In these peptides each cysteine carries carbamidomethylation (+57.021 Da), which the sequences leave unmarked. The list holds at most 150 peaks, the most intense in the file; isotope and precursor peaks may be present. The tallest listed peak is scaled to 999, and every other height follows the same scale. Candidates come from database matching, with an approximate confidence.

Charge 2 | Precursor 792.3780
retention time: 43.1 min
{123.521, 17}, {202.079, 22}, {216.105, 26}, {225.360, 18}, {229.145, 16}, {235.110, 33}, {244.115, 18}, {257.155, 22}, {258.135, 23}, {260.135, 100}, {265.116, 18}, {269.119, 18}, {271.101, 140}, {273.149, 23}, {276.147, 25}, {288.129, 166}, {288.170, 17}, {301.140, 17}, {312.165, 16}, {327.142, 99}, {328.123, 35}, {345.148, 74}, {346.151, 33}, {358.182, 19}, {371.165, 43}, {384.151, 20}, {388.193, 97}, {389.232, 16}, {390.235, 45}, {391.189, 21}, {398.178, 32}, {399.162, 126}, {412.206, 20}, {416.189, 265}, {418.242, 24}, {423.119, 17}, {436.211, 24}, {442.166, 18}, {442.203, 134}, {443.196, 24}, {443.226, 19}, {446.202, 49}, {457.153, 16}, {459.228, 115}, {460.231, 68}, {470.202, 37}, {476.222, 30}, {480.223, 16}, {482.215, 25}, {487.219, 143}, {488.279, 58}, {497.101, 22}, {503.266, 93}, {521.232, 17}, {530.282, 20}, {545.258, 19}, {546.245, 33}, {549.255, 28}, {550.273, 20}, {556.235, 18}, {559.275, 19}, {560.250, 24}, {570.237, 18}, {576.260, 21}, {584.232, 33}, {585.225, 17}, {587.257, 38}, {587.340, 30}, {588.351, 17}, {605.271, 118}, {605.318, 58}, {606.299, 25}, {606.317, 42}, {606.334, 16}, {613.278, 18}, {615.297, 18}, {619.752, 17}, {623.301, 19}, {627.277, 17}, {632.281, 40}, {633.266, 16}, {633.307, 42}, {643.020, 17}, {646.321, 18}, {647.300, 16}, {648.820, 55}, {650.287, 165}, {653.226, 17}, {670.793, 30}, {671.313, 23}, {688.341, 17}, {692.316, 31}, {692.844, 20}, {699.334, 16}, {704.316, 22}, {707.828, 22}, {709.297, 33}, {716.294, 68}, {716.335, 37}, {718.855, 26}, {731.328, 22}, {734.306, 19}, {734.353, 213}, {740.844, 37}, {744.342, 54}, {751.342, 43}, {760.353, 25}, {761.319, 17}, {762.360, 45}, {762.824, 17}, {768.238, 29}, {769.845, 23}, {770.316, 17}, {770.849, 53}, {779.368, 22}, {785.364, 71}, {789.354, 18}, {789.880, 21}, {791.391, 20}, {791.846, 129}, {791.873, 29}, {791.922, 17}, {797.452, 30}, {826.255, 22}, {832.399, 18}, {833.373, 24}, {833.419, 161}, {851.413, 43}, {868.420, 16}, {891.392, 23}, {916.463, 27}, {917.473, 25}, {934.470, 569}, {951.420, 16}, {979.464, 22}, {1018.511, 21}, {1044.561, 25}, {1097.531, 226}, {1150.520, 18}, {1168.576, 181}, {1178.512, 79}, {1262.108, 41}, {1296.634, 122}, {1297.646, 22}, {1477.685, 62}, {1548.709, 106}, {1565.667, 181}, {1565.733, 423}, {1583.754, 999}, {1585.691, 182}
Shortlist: {"WTGAAYTVETDIEK": 0.99}
Mods: none
Elemental formula: C71H106N16O25
Monoisotopic mass: 1582.7515 Da
Error: -6.3 ppm
Explained intensity: 47%
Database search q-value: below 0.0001
Observed mass: 1582.741 Da
Residues the ladder does not order: T10-D11, I12-K14
Assignments:
260.14,a2
288.13,b2
327.14,b3-H2O
345.15,b3
346.15,b3 isotope
389.23,y3
398.18,b4-H2O
416.19,b4
459.23,y8-NH3 2+
487.22,b5
605.32,y5
606.32,y5 isotope
632.28,b6-H2O
648.82,y12 2+
650.29,b6
699.33,y13 2+
716.34,y6-H2O
734.35,y6
751.34,b7
832.40,b8-H2O
833.42,y7
916.46,y8-H2O
917.47,y8-H2O isotope
934.47,y8
979.46,b9
1097.53,y9
1168.58,y10
1296.63,y12
1297.65,y12 isotope
1583.75,precursor

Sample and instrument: Proteins were proteolysed with trypsin.